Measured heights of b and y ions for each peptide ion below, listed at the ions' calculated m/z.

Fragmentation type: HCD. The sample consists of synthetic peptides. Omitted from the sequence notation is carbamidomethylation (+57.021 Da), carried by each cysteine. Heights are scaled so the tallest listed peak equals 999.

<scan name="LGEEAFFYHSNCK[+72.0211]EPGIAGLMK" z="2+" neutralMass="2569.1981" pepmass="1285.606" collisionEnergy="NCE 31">
<mzs>147.113 171.113 278.153 300.155 391.237 448.259 500.235 519.296 632.380 647.304 689.401 738.863 786.454 794.372 915.497 957.435 1026.462 1061.981 1090.491 1094.494 1115.613 1147.033 1212.554 1275.644 1295.569 1389.687 1613.777</mzs>
<intensities>480 140 110 173 90 536 232 616 158 116 53 45 999 30 166 50 32 16 38 137 110 80 89 19 39 16 30</intensities>
<ion>"y1" "b2" "y2" "b3" "y3" "y4" "b5" "y5" "y6" "b6" "y7" "y13++" "y8" "b7" "y9" "b8" "b17++" "b18++" "b19++" "b9" "y10" "b20++" "b21++" "y11" "b11" "y12" "y14"</ion>
</scan>

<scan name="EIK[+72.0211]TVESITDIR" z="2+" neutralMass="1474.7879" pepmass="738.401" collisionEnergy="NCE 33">
<mzs>175.119 243.134 288.203 403.230 443.250 504.278 544.298 617.362 643.366 704.394 772.409 833.436 859.441 932.505 972.525 1033.552 1233.668</mzs>
<intensities>114 30 677 47 142 109 17 82 5 381 4 685 6 551 3 999 266</intensities>
<ion>"y1" "b2" "y2" "y3" "b3" "y4" "b4" "y5" "b5" "y6" "b6" "y7" "b7" "y8" "b8" "y9" "y10"</ion>
</scan>

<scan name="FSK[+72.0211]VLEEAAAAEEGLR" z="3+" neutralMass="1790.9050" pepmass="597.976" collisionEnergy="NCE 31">
<mzs>175.119 218.116 288.203 324.192 345.224 388.713 408.714 435.224 444.233 453.234 474.267 488.753 524.271 534.292 603.310 629.817 647.376 674.347 679.352 745.384 776.419 816.421 887.458 905.461 976.499 1047.536 1258.627 1447.695</mzs>
<intensities>665 26 125 63 472 59 10 221 277 334 533 139 206 235 631 18 190 942 22 999 244 630 247 355 182 74 5 18</intensities>
<ion>"y1" "b3++" "y2" "b5++" "y3" "b6++" "y8++" "b3" "y9++" "b7++" "y4" "b8++" "b9++" "b4" "y5" "y12++" "b5" "y6" "y13++" "y7" "b6" "y8" "y9" "b7" "b8" "b9" "y12" "b13"</ion>
</scan>

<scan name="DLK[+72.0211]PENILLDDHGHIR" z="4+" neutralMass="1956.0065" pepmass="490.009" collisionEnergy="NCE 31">
<mzs>175.119 229.118 263.647 288.203 310.175 321.498 328.169 367.688 425.202 429.234 441.732 481.744 510.267 538.286 619.342 651.849 655.330 669.843 716.371 734.369 764.897 769.373 849.396 882.457 962.480 1075.564</mzs>
<intensities>247 147 9 129 294 41 93 203 548 375 22 999 26 991 216 34 47 2 44 83 10 98 177 104 75 40</intensities>
<ion>"y1" "b2" "b4++" "y2" "y5++" "y8+++" "b5++" "y6++" "y7++" "b3" "b7++" "y8++" "y13+++" "y9++" "y5" "y11++" "b5" "b11++" "y12++" "y6" "y13++" "b6" "y7" "b7" "y8" "y9"</ion>
</scan>

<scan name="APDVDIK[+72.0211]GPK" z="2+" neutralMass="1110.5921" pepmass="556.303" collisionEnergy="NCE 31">
<mzs>147.113 169.097 244.166 284.124 301.187 365.211 383.193 414.745 472.258 498.219 501.303 520.785 611.304 614.387 729.414 811.420 828.483 868.441 943.509 965.494 1040.562</mzs>
<intensities>239 311 738 491 284 13 62 9 27 86 321 805 37 304 999 5 718 7 752 3 122</intensities>
<ion>"y1" "b2" "y2" "b3" "y3" "y6++" "b4" "y7++" "y8++" "b5" "y4" "y9++" "b6" "y5" "y6" "b7" "y7" "b8" "y8" "b9" "y9"</ion>
</scan>

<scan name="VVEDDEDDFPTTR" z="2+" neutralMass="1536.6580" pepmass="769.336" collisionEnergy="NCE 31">
<mzs>175.119 199.144 276.167 328.187 377.214 426.198 443.214 474.267 558.241 621.336 687.283 719.802 736.362 851.389 917.337 980.432 1064.406 1095.459 1210.486 1339.528 1438.597</mzs>
<intensities>207 999 75 78 95 7 61 911 47 708 21 6 315 372 18 244 5 279 349 632 53</intensities>
<ion>"y1" "b2" "y2" "b3" "y3" "y7++" "b4" "y4" "b5" "y5" "b6" "y12++" "y6" "y7" "b8" "y8" "b9" "y9" "y10" "y11" "y12"</ion>
</scan>

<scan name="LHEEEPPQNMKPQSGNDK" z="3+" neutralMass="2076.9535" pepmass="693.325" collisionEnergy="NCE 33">
<mzs>147.113 251.150 262.140 368.169 373.177 376.183 380.193 416.695 433.204 437.225 480.725 502.745 509.235 520.236 537.746 559.767 623.796 638.278 648.295 672.322 720.849 735.331 745.348 785.370 832.384 849.891 873.442 914.413 960.442 1004.483 1074.485 1118.526 1205.526 1246.584 1343.637 1440.690</mzs>
<intensities>77 690 69 53 36 23 208 10 62 92 21 16 80 144 13 20 14 279 82 119 999 103 831 28 26 74 144 171 48 88 51 99 34 23 92 57</intensities>
<ion>"y1" "b2" "y2" "b6++" "y7++" "y3" "b3" "b7++" "y4" "y8++" "b8++" "y9++" "b4" "y5" "b9++" "y10++" "y11++" "b5" "y6" "y12++" "y13++" "b6" "y7" "y14++" "b7" "y15++" "y8" "y16++" "b8" "y9" "b9" "y10" "b10" "y11" "y12" "y13"</ion>
</scan>

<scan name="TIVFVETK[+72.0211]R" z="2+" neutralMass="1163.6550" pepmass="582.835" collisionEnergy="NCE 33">
<mzs>175.119 215.139 314.207 352.701 375.235 426.235 461.276 476.283 605.325 704.394 851.462 950.531</mzs>
<intensities>256 762 192 12 38 11 28 188 418 606 977 999</intensities>
<ion>"y1" "b2" "b3" "y5++" "y2" "y6++" "b4" "y3" "y4" "y5" "y6" "y7"</ion>
</scan>

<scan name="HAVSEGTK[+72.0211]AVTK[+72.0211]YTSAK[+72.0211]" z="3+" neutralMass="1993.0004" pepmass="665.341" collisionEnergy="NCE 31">
<mzs>110.071 209.103 219.134 262.627 290.171 308.172 341.661 395.204 441.719 471.743 477.238 524.246 526.772 556.795 577.296 581.268 682.315 841.430 843.925 882.432 893.459 942.478 953.469 1052.537 1112.583 1153.585</mzs>
<intensities>626 556 545 13 364 294 20 184 239 105 858 125 10 46 216 393 902 330 32 401 44 713 999 214 140 122</intensities>
<ion>"y1++" "b2" "y1" "b5++" "y2" "b3" "b7++" "b4" "b8++" "y7++" "b9++" "b5" "b10++" "y9++" "b11++" "b6" "b7" "y6" "y14++" "b8" "y15++" "y7" "b9" "b10" "y9" "b11"</ion>
</scan>

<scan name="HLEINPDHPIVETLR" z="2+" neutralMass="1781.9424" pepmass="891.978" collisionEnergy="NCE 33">
<mzs>175.119 251.150 288.203 380.193 389.251 482.782 493.277 518.293 540.296 583.801 588.822 607.320 617.362 645.844 702.386 704.373 730.446 766.907 819.400 823.449 827.499 956.458 964.557 1079.584 1166.595 1176.637 1265.664 1290.680 1394.706 1403.764 1532.807 1608.838 1645.891</mzs>
<intensities>86 811 23 405 114 20 241 63 13 12 89 290 49 70 30 16 35 119 134 101 554 102 999 91 16 867 19 442 21 257 318 12 62</intensities>
<ion>"y1" "b2" "y2" "b3" "y3" "y8++" "b4" "y4" "y9++" "b10++" "y10++" "b5" "y5" "y11++" "y12++" "b6" "y6" "y13++" "b7" "y14++" "y7" "b8" "y8" "y9" "b10" "y10" "b11" "y11" "b12" "y12" "y13" "b14" "y14"</ion>
</scan>

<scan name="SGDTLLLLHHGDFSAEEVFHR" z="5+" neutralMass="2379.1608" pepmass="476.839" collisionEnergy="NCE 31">
<mzs>145.061 156.593 175.119 230.127 260.088 279.661 344.182 361.135 363.201 374.517 382.208 408.704 420.551 444.222 459.246 474.219 477.553 487.738 522.263 523.239 544.298 558.315 560.934 561.272 587.304 598.629 618.786 630.323 636.323 647.297 674.018 687.357 715.826 747.373 782.891 784.355 816.400 840.898 847.413 887.437 897.440 961.468 974.469 1087.589 1121.537 1236.564 1293.586</mzs>
<intensities>189 26 185 103 113 117 31 255 89 10 7 50 28 119 999 185 93 48 82 158 63 409 60 96 92 251 53 13 148 29 33 277 219 7 30 65 135 3 49 78 34 3 39 2 5 8 34</intensities>
<ion>"b2" "y2++" "y1" "y3++" "b3" "y4++" "y5++" "b4" "b10+++" "y9+++" "b11+++" "y6++" "b12+++" "y7++" "y3" "b5" "y12+++" "y8++" "b15+++" "y13+++" "b10++" "y4" "y14+++" "y9++" "b6" "y15+++" "y10++" "b12++" "y16+++" "y11++" "y17+++" "y5" "y12++" "b14++" "b15++" "y13++" "y6" "y14++" "b16++" "y7" "y15++" "b18++" "y8" "b10" "y9" "y10" "y11"</ion>
</scan>